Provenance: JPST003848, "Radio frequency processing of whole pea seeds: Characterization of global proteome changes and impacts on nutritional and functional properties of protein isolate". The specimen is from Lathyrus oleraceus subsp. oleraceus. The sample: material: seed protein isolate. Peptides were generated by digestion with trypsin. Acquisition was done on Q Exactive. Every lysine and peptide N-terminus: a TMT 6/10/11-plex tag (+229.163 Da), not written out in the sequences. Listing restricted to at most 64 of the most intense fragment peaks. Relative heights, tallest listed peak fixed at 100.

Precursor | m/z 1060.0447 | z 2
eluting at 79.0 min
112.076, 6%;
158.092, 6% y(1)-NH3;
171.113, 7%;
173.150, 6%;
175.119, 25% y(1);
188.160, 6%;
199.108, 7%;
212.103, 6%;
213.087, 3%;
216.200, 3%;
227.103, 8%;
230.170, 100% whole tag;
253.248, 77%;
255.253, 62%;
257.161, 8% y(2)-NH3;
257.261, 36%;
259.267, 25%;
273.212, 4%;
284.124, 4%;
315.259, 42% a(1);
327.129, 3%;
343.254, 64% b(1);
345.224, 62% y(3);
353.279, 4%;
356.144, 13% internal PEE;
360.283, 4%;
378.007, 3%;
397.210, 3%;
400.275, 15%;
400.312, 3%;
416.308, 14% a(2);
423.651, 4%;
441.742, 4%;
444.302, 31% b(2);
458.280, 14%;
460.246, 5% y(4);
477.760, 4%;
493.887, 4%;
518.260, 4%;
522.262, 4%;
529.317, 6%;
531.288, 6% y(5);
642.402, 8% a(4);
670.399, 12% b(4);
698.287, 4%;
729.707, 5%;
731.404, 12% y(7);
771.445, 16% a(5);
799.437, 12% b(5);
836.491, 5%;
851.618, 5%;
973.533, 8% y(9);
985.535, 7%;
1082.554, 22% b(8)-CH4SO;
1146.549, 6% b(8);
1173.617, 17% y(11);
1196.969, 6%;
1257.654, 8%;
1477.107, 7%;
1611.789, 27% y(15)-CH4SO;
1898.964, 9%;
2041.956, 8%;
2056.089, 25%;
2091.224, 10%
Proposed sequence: LTPEEM(+15.99)AEIESLADAVR (near certain)
Mods: oxidation on M6; Precursor mass error: +1.5 ppm; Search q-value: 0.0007; Measured neutral mass: 2118.075 Da; Order not shown by the fragments: P3-E4, A7-E8, I9-E10, S11-L12, A15-V16